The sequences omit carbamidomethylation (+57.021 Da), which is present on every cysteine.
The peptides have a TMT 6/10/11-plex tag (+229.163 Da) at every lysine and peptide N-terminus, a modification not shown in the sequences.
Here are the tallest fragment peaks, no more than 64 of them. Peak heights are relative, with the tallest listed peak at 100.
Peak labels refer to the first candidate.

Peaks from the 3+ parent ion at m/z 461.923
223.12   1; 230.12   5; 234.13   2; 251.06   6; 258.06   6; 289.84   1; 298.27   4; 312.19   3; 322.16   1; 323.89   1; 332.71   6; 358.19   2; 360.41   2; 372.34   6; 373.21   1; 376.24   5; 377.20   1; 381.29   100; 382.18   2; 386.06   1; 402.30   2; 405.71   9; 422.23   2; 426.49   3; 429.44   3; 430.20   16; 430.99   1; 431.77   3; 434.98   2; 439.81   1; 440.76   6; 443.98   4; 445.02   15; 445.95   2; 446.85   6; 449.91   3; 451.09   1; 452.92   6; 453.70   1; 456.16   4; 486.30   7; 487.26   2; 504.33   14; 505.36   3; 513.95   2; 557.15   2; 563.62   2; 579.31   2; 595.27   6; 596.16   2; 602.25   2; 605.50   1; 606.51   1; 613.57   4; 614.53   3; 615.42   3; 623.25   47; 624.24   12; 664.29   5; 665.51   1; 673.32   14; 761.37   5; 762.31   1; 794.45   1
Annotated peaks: 376.24 is y1 +K; 504.33 is y2 +Q; 664.29 is y3 +C; 761.37 is y4 +P; 381.29 is y4^2; 449.91 is y5^2 +H; 623.25 is b3 +QQH; 595.27 is a3; 377.20 is y1 iso1; 505.36 is y2 iso1; 624.24 is b3 iso1; 762.31 is y4 iso1
Best candidate: QQHPCQK (prob. 99%)
Mods: only the fixed ones; Share of listed intensity explained: 52%; Bonds covered: 5 of 6; Protein's organism: Mus musculus; Observed mass: 1382.747 Da; Order taken from the database: Q1-Q2

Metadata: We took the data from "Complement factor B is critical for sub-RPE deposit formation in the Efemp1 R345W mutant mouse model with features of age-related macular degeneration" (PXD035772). Biological source: Mus musculus. The peptides result from digestion with trypsin. For these measurements the instrument was Orbitrap Fusion Lumos and fragmentation was done by CID. Fragment tolerance: 0.5 m/z.